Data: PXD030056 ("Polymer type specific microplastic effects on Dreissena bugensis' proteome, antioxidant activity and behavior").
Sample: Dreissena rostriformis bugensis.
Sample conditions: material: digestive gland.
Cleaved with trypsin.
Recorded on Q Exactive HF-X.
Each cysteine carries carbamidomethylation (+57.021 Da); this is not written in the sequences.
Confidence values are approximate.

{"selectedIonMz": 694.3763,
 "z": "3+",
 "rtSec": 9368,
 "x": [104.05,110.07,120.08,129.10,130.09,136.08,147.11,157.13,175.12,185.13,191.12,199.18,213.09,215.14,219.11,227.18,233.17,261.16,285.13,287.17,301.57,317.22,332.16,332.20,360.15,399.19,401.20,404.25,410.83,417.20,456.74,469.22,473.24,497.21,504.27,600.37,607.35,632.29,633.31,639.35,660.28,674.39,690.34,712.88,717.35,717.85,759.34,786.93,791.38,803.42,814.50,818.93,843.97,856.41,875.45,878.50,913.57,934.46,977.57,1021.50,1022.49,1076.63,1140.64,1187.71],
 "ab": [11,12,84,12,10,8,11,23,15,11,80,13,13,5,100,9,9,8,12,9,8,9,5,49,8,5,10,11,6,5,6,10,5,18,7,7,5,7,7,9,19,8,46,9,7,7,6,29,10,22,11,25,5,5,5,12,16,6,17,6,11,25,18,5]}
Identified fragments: imm M at 104.05; imm H at 110.07; imm F at 120.08; y(1)-H2O at 129.10; y(1)-NH3 at 130.09; imm Y at 136.08; y(1) at 147.11; a(2) at 191.12; internal LL-CO at 199.18; internal PD at 213.09; internal TI at 215.14; b(2) at 219.11; internal LL at 227.18; internal FL-CO at 233.17; internal FL at 261.16; internal FH at 285.13; y(3) at 317.22; b(3) at 332.20; internal PDF at 360.15; y(4) at 404.25; internal PDFH at 497.21; y(6)-CH4SO at 600.37; y(11)-CH4SO++ at 607.35; y(11)++ at 639.35; internal PDFHY at 660.28; y(12)++ at 712.88; internal PDFHYV at 759.34; y(14)-CH4SO++ at 786.93; y(8)-CH4SO at 814.50; y(14)++ at 818.93; y(15)++ at 875.45; y(8) at 878.50; y(9)-CH4SO at 913.57; y(9) at 977.57; y(10)-CH4SO at 1076.63; y(10) at 1140.64
Shortlist:
1. AFLLPDFHYVTIM[Oxidation]LSGIK (99%)
Chemical formula: C100H153N21O25S; Share of listed intensity explained: 72%; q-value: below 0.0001